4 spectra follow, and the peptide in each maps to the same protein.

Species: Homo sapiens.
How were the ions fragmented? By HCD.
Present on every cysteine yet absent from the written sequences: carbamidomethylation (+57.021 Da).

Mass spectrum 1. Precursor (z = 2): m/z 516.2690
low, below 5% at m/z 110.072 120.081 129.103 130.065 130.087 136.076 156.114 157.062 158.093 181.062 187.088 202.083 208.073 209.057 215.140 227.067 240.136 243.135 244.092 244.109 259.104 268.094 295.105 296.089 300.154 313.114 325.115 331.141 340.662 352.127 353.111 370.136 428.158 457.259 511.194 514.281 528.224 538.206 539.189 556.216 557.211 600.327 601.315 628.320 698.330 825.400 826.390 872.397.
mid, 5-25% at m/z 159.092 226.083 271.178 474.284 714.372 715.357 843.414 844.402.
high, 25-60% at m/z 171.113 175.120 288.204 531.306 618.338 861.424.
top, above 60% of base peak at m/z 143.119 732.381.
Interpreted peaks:
| m/z | ion |
|---|---|
| 175.120 | y1 |
| 288.204 | y2 |
| 474.284 | y3 |
| 531.306 | y4 |
| 618.338 | y5 |
| 732.381 | y6 |
| 861.424 | y7 |
| 171.113 | b2 |
| 300.154 | b3 |
| 158.093 | y1-NH3 |
| 271.178 | y2-NH3 |
| 457.259 | y3-NH3 |
| 514.281 | y4-NH3 |
| 600.327 | y5-H2O |
| 601.315 | y5-NH3 |
| 714.372 | y6-H2O |
| 715.357 | y6-NH3 |
| 843.414 | y7-H2O |
| 844.402 | y7-NH3 |
| 143.119 | a2 |
| 202.083 | int. NS |
| 215.140 | int. LE-CO |
| 226.083 | int. EN-H2O |
| 243.135 | int. LE |
| 244.092 | int. EN |
| 244.109 | int. GW |
| 259.104 | int. NSG |
| 331.141 | int. SGW |
| 159.092 | imm(W) |
Putative peptide: GLENSGWLR
Estimated confidence: 99%

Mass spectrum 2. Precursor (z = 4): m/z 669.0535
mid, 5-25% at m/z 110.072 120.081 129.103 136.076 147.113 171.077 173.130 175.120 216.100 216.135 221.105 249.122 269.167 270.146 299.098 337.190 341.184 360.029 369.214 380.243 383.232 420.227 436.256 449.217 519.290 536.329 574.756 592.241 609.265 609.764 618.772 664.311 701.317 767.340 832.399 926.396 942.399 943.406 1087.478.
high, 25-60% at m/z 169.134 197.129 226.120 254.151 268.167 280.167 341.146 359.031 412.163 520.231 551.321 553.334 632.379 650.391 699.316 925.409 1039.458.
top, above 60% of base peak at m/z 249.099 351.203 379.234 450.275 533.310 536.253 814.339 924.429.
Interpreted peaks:
| m/z | ion |
|---|---|
| 147.113 | y1 |
| 449.217 | y4 |
| 536.253 | y5 |
| 699.316 | y6 |
| 814.339 | y7 |
| 942.399 | y8 |
| 1039.458 | y9 |
| 520.231 | y9^2 |
| 216.135 | b2 |
| 832.399 | b8 |
| 574.756 | b11^2 |
| 129.103 | y1-H2O |
| 618.772 | y11-H2O^2 |
| 609.265 | b12-H2O^2 |
| 609.764 | b12-NH3^2 |
| 701.317 | b14-H2O^2 |
| 341.146 | int. PQD |
| 110.072 | imm(H) |
| 120.081 | imm(F) |
| 136.076 | imm(Y) |
| 943.406 | y8 isotope |
Putative peptide: SKHSGFSTSDNSIANTPQDYSGNMK
Estimated confidence: 99%

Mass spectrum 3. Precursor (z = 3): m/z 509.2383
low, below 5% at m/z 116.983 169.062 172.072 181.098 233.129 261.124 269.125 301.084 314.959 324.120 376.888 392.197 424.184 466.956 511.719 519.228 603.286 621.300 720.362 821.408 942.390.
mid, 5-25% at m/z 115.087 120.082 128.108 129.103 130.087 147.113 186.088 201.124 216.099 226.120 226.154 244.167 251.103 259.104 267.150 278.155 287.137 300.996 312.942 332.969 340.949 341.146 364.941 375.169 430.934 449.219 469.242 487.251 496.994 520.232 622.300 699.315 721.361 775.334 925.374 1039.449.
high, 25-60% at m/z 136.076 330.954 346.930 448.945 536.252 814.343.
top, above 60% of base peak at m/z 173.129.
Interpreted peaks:
| m/z | ion |
|---|---|
| 147.113 | y1 |
| 278.155 | y2 |
| 392.197 | y3 |
| 449.219 | y4 |
| 536.252 | y5 |
| 699.315 | y6 |
| 814.343 | y7 |
| 1039.449 | y9 |
| 520.232 | y9^2 |
| 201.124 | b2 |
| 487.251 | b5 |
| 129.103 | y1-H2O |
| 130.087 | y1-NH3 |
| 261.124 | y2-NH3 |
| 375.169 | y3-NH3 |
| 519.228 | y5-NH3 |
| 925.374 | y8-NH3 |
| 511.719 | y9-NH3^2 |
| 469.242 | b5-H2O |
| 173.129 | a2 |
| 244.167 | a3 |
| 172.072 | int. GN |
| 186.088 | int. AN |
| 216.099 | int. NT |
| 226.120 | int. PQ |
| 251.103 | int. YS |
| 259.104 | int. SGN |
| 269.125 | int. ANT-H2O |
| 287.137 | int. ANT |
| 341.146 | int. PQD |
| 136.076 | imm(Y) |
Putative peptide: SIANTPQDYSGNMK
Estimated confidence: 99%

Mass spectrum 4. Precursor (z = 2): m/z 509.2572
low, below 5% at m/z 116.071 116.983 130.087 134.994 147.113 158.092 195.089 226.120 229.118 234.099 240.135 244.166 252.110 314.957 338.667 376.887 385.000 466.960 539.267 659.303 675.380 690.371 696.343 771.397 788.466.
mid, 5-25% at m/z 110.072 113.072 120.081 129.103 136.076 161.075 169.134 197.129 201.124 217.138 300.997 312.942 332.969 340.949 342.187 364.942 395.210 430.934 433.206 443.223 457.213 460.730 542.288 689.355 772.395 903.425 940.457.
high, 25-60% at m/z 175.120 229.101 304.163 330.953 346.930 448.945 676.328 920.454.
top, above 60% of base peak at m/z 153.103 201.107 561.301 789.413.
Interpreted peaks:
| m/z | ion |
|---|---|
| 175.120 | y1 |
| 304.163 | y2 |
| 433.206 | y3 |
| 561.301 | y4 |
| 676.328 | y5 |
| 338.667 | y5^2 |
| 789.413 | y6 |
| 395.210 | y6^2 |
| 920.454 | y7 |
| 460.730 | y7^2 |
| 229.101 | b2 |
| 342.187 | b3 |
| 457.213 | b4 |
| 158.092 | y1-NH3 |
| 659.303 | y5-NH3 |
| 771.397 | y6-H2O |
| 903.425 | y7-NH3 |
| 696.343 | b6-H2O |
| 201.107 | a2 |
| 201.124 | int. LD-CO |
| 229.118 | int. LD |
Putative peptide: PMLDKEER
Estimated confidence: 99%

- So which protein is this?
  Phosphatidylinositol-3-phosphate phosphatase MTMR7 (MTMR7, Q9Y216).

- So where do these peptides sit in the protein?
  PMLDKEER (116-123), GLENSGWLR (303-311), SKHSGFSTSDNSIANTPQDYSGNMK (563-587), SIANTPQDYSGNMK (574-587).

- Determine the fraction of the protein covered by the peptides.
  42 of its 660 residues (6%).